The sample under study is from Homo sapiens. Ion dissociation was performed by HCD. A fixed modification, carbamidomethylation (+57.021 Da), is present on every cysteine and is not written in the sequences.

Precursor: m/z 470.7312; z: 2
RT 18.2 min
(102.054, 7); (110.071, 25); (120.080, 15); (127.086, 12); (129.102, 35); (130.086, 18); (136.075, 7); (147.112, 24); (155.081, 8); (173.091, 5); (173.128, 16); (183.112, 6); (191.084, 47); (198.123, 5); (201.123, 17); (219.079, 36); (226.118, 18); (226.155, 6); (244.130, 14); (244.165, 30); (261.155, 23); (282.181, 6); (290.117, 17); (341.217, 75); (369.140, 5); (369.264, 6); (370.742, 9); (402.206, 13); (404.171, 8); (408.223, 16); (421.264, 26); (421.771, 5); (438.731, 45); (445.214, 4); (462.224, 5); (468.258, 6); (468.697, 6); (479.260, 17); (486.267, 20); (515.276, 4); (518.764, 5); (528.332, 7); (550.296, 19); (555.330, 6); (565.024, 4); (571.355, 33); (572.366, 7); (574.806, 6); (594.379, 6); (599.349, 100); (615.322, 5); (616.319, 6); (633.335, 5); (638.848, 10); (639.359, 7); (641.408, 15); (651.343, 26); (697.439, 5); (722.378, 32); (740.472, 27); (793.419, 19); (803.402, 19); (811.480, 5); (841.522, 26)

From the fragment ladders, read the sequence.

Precursor m/z = 470.7312, charge = 2+, neutral mass = 939.448 Da.

Reading from the C-terminal end, the y series starts at water plus a proton (19.018):
y1 147.112: +128.094 = K
y2 261.155: +114.043 = N
y3 408.223: +147.068 = F
y4 479.260: +71.037 = A
y5 550.296: +71.036 = A
y6 651.343: +101.047 = T
y7 722.378: +71.035 = A
y8 793.419: +71.041 = A
Last y ion to whole peptide (MH+): 147.04 = M(+15.99)

Stepping through the b ions from the N-terminus, beginning from a proton (1.007):
b2 219.079: +218.072 = a gap (could be A + M(+15.99), or M + S, in either order)
b3 290.117: +71.038 = A

Peptide matched to the spectrum: M(ox)AATAAFNK, computed mass 939.448 Da.

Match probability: 0.99
Annotated peaks:
191.084 → a2
438.731 → p-CH4SO^2
219.079 → b2
129.102 → y1-H2O
722.378 → y7
651.343 → y6
147.112 → y1
261.155 → y2
793.419 → y8
550.296 → y5
226.118 → b3-CH4SO
130.086 → y1-NH3
290.117 → b3
479.260 → y4
408.223 → y3
120.080 → immonium F
244.130 → y2-NH3
155.081 → b2-CH4SO
633.335 → y6-H2O